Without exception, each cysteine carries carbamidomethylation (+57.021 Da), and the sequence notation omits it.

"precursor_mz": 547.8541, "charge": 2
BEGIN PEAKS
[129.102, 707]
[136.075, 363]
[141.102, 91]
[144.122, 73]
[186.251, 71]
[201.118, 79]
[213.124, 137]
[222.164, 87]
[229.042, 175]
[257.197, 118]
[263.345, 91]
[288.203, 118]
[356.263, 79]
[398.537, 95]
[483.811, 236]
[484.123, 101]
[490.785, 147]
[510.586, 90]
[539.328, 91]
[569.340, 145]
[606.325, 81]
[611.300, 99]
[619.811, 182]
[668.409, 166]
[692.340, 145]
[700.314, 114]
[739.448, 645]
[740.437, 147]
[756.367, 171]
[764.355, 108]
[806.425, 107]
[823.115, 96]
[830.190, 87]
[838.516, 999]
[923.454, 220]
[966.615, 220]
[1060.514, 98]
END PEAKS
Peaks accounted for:
213.124: y2
569.340: y5
668.409: y6
739.448: y7
838.516: y8
966.615: y9
483.811: y9 2+
257.197: b2
356.263: b3
Putative peptide: KKVAVVRTPP
Assignment confidence: firm, 99%
Modified residues: none; Calculated monoisotopic mass: 1093.6972 Da; Matched intensity: 40%; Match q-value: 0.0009; From protein: Microtubule-associated protein tau (MAPT, P10636); Residues: 541-550; Taxon: Homo sapiens; Precursor neutral mass: 1093.694 Da; Order not fixed by the main ion series: V6-T8

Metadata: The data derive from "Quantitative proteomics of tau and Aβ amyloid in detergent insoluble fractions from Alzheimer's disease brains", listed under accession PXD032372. Sample origin: Homo sapiens. Sample details: material: frontal cortex; clinical group: Alzheimer's disease. Protein cleavage by Lys-N. Setup: Orbitrap Eclipse, HCD.